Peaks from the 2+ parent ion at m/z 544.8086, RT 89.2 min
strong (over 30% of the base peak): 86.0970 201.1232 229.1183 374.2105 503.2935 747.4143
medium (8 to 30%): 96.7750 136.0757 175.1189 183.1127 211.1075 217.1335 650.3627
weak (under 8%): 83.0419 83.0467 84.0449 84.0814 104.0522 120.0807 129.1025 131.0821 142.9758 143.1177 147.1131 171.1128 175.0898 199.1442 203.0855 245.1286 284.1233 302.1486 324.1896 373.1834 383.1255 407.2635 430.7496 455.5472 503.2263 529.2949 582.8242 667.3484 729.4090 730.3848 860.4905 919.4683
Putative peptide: EVIPFGASLR (99%)
Chemical formula: C50H81N13O14
Calculated mass: 1087.6026 Da
Error: +0.0 ppm
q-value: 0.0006
From protein: 2-oxoglutarate dehydrogenase E1 component (sucA, P0AFG5)
Protein positions: 891-900
Precursor neutral mass: 1087.603 Da
Order taken from the database: E1-V2, G6-L9
Fragment annotation:
747.4143,y7
86.0970,imm(L/I)
374.2105,y7^2
229.1183,b2
201.1232,a2
503.2935,y5
650.3627,y6
217.1335,int. PF-CO
211.1075,b2-H2O
175.1189,y1
860.4905,y8
120.0807,imm(F)
245.1286,int. PF
84.0449,imm(E-H2O)
430.7496,y8^2
730.3848,y7-NH3
324.1896,b3-H2O
729.4090,y7-H2O
302.1486,int. PFG

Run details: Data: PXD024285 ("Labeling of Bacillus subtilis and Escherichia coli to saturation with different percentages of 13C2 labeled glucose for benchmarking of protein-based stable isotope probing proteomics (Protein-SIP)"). Organisms in this study: Escherichia coli and Bacillus subtilis subsp. subtilis 6051-HGW. Experimental condition: strain: K12; material: cells; medium: M9 minimal medium with glucose; treatment: glucose-2-13C labeling; dose: 0% 13C2 glucose (natural abundance). Proteins were subjected to digestion with trypsin. Precursors were fragmented using HCD; instrument: Q Exactive Plus.